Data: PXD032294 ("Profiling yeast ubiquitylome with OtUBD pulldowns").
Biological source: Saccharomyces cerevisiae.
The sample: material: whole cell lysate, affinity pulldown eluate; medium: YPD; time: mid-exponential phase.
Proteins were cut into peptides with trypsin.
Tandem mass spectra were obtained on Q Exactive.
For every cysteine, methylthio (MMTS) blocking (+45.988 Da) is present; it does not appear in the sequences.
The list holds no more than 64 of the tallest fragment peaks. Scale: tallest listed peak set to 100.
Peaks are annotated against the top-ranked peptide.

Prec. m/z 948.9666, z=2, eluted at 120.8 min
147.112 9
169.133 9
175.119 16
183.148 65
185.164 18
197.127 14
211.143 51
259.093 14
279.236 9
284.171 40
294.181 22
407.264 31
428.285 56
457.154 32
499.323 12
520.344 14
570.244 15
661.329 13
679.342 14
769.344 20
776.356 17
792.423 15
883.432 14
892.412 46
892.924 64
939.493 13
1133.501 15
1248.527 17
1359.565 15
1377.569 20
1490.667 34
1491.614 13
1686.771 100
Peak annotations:
147.112  y1
169.133  int PV-CO
183.148  a2
197.127  int PV
211.143  b2
284.171  y2
294.181  int PPV
407.264  b4
520.344  b5
661.329  y5
776.356  y6
883.432  y15-H2O 2+
892.412  y15 2+
1133.501  y9
1248.527  y10
1359.565  y11-H2O
1377.569  y11
1490.667  y12
1686.771  y14
Best hit: LPPVLEDEIDDETFHK
Match confidence: 0.99
Could also be: none found
Modified residues: none | Calculated mass: 1895.9153 Da | Explained intensity: 64% | Protein: CAAX prenyl protease 1 (STE24, P47154) | Protein positions: 46-61 | Residues the ladder does not order: P3-V4, E8-D10, E12-F14